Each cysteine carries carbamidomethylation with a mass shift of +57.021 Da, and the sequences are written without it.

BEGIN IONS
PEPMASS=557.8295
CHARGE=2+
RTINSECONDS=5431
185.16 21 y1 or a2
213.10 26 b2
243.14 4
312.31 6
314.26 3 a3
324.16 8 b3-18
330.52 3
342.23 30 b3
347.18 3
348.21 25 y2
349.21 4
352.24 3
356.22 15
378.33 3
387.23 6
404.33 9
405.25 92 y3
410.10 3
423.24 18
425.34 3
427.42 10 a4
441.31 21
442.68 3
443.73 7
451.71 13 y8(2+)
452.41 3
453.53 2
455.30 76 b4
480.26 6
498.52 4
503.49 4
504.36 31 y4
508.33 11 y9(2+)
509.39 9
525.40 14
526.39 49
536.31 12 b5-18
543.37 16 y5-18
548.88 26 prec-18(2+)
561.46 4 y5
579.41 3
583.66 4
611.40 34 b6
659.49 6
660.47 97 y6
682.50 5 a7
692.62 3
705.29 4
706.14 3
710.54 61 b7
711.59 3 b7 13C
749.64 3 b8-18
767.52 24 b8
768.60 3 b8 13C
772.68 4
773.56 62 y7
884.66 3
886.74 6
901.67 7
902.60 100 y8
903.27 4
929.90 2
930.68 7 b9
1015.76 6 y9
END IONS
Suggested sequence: VLELVGVGYR[Label:13C(6)15N(4)] (confident)
PTMs: a heavy SILAC label on R10; Elemental formula: C45[13C]6H85N9[15N]4O14; Calculated mass: 1113.6422 Da; Share of listed intensity explained: 76%; Backbone bonds with an ion: 9 of 9; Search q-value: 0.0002; Species: Staphylococcus aureus; Observed mass: 1113.644 Da; Order taken from the database: none

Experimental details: Material from Staphylococcus aureus subsp. aureus str. Newman was analysed. The proteins were cleaved with trypsin. The spectra were recorded with CID fragmentation. Low-resolution MS/MS; allow 0.5 m/z on fragment masses.